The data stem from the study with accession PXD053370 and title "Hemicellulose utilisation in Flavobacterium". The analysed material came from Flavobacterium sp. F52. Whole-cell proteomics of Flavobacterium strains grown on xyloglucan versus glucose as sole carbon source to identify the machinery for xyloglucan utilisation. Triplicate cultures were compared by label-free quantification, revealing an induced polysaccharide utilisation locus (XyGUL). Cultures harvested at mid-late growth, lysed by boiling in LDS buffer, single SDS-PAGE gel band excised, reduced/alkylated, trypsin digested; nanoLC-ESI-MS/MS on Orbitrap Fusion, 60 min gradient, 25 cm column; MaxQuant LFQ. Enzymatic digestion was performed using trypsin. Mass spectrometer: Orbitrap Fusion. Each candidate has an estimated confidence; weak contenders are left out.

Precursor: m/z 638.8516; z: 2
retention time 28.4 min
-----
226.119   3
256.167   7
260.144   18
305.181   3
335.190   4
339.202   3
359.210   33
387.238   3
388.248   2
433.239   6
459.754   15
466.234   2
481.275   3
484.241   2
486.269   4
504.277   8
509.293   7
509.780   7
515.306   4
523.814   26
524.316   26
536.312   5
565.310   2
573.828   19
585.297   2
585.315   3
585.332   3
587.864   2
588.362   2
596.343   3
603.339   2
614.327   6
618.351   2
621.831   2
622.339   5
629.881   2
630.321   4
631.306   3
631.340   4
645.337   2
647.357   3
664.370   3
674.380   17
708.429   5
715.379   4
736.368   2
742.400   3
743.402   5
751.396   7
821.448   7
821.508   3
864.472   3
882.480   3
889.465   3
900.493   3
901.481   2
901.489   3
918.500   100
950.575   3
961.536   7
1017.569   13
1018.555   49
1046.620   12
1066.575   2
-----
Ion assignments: y3 +TGK (305.181) | y4 +Q (433.239) | y5 +A (504.277) | y7 +GI (674.380) | y8 +F (821.448) | y9 +P (918.500) | y9++ (459.754) | y10 +V (1017.569) | y10++ (509.293) | b2 +MK (260.144) | b3 +V (359.210) | y5-H2O (486.269) | y9-H2O (900.493) | y9-NH3 (901.481) | b5-H2O (585.315)
Match: MKVPFGIAQTGK
Posterior probability: 90%
Other possibilities: none close
Modified residues: none
Calculated monoisotopic mass: 1275.7009 Da
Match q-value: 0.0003
Order not fixed by the main ion series: M1-K2, G6-I7, T10-K12
Probably co-isolated: MKGPISQFIEK, charge 2, m/z 639.35; its peaks: b6 (614.327) | y6 (751.396) | y8 (961.536) | y9 (1018.555)